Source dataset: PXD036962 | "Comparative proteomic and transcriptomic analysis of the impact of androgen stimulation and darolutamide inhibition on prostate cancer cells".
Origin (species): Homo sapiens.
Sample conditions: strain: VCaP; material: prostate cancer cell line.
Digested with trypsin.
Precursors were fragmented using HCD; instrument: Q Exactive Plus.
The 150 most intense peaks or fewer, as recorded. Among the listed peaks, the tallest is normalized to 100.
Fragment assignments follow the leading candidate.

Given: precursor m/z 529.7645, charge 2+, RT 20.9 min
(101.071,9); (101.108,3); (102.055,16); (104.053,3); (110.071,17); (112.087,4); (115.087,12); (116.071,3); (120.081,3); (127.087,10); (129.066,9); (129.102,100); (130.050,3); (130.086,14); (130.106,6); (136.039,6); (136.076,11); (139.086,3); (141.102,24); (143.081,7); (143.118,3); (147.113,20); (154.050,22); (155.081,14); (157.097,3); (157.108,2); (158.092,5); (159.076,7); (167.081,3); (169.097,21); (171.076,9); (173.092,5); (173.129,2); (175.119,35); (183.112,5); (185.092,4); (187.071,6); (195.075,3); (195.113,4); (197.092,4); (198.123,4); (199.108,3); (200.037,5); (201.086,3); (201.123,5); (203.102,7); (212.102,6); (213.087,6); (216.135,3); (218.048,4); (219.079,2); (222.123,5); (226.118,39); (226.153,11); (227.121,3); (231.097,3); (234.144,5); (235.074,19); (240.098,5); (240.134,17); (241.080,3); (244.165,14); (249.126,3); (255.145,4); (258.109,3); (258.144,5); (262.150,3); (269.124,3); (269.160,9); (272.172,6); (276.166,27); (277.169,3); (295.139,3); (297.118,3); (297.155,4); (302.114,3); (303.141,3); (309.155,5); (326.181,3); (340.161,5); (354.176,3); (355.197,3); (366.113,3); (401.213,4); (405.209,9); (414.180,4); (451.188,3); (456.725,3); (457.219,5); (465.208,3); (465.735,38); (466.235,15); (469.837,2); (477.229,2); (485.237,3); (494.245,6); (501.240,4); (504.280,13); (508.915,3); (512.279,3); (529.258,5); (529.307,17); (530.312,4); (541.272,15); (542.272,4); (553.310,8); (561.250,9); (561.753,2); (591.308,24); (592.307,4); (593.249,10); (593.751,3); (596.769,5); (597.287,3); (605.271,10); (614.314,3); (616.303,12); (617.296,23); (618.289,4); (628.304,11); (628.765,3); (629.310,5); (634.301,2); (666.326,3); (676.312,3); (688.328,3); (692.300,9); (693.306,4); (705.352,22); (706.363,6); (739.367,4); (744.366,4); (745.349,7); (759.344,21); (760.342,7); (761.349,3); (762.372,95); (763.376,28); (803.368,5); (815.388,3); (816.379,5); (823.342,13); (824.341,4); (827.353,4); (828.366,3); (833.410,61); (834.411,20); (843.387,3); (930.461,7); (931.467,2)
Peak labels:
175.12 → y1 +R
276.17 → y2 +T
405.21 → y3 +E
504.28 → y4 +V
591.31 → y5 +S
705.35 → y6 +N
762.37 → y7 +G
833.41 → y8 +A
930.46 → y9 +P
465.74 → y9²⁺
494.25 → y10²⁺ +G
129.07 → b2 +AG
226.12 → b3 +P
297.16 → b4 +A
354.18 → b5 +G
157.11 → y1-H2O
158.09 → y1-NH3
688.33 → y6-NH3
744.37 → y7-H2O
745.35 → y7-NH3
816.38 → y8-NH3
456.73 → y9-H2O²⁺
457.22 → y9-NH3²⁺
485.24 → y10-H2O²⁺
451.19 → b6-NH3
101.07 → a2
198.12 → a3
269.16 → a4
326.18 → a5
340.16 → int(PAGN)
102.06 → immonium E
112.09 → immonium R-NH3
227.12 → b3 M+1
277.17 → y2 M+1
466.24 → y9²⁺ M+1
592.31 → y5 M+1
763.38 → y7 M+1
834.41 → y8 M+1
931.47 → y9 M+1
Top hit: AGPAGNSVETR [almost certain, 99%]
Formula: C42H71N15O17
Precursor mass error: -0.7 ppm
Bond coverage: 10 of 10
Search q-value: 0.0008
From protein: Acylamino-acid-releasing enzyme (APEH, P13798)
Protein positions: 79-89
Species: Homo sapiens
Precursor neutral mass: 1057.514 Da
Peptide ends: one end was not made by the enzyme
Residues whose order the peaks leave open: none